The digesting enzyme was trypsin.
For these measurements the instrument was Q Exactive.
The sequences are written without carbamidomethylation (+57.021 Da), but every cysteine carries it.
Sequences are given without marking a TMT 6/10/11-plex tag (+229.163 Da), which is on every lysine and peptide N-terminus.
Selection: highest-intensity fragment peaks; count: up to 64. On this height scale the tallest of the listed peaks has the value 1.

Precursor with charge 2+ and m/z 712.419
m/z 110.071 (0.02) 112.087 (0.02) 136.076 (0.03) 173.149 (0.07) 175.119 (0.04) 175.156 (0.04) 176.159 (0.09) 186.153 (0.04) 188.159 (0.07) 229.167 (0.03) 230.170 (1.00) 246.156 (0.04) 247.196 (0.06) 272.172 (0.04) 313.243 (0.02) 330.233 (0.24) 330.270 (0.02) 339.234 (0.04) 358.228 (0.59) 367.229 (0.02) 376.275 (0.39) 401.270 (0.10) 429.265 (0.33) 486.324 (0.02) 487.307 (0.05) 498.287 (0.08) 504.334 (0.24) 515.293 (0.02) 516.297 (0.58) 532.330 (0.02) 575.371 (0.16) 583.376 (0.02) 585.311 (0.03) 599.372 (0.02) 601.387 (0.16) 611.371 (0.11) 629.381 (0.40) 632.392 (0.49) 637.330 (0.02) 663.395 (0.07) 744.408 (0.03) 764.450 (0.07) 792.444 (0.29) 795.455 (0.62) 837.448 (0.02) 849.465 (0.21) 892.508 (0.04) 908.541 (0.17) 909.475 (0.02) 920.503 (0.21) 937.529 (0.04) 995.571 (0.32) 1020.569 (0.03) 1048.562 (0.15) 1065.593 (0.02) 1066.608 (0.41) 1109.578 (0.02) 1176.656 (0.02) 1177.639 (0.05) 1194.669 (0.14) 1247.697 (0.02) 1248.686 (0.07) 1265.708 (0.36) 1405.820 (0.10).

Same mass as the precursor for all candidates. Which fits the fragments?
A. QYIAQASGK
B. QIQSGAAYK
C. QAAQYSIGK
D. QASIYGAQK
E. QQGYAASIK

It is D, QASIYGAQK.

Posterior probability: 99%
Assigned peaks: 136.076 (imm Y), 230.170 (tag ion), 330.233 (a1), 358.228 (b1), 376.275 (y1), 401.270 (a2), 429.265 (b2), 486.324 (y2-H2O), 487.307 (y2-NH3), 498.287 (y7++), 504.334 (y2), 516.297 (b3), 575.371 (y3), 601.387 (a4), 611.371 (b4-H2O), 629.381 (b4), 632.392 (y4), 764.450 (a5), 792.444 (b5), 795.455 (y5), 849.465 (b6), 892.508 (a7), 908.541 (y6), 920.503 (b7), 995.571 (y7), 1020.569 (a8), 1048.562 (b8), 1066.608 (y8)